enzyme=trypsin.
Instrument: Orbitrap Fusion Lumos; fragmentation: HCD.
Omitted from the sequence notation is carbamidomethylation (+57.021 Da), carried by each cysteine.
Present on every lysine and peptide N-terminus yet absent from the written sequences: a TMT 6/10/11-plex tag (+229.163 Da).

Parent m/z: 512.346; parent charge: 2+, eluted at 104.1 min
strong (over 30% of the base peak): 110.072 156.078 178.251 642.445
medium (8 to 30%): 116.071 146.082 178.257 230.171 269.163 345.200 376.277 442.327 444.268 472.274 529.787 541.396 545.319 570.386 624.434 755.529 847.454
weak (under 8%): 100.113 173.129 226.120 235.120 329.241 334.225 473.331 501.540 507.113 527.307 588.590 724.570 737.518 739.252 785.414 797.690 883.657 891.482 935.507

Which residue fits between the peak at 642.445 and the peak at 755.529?
The gap amounts to 113.084; the matching residue is leucine or isoleucine (L/I) at residue mass 113.084.

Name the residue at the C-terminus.
Histidine, written H.

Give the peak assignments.
156.08: y(1) | 269.16: y(2) | 329.24: b(1) | 442.33: b(2) | 541.40: b(3) | 642.45: b(4) | 755.53: b(5) | 624.43: b(4)-H2O | 737.52: b(5)-H2O | 110.07: immonium H | 230.17: whole tag

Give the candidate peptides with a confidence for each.
VLVTLLH, secure, 99%

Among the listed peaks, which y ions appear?
y1 and y2.

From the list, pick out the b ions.
b1, b2, b3, b4 and b5.

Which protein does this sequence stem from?
Acetyl-CoA acetyltransferase (Dhaf_2857, B8FXG1), residues 358 to 364.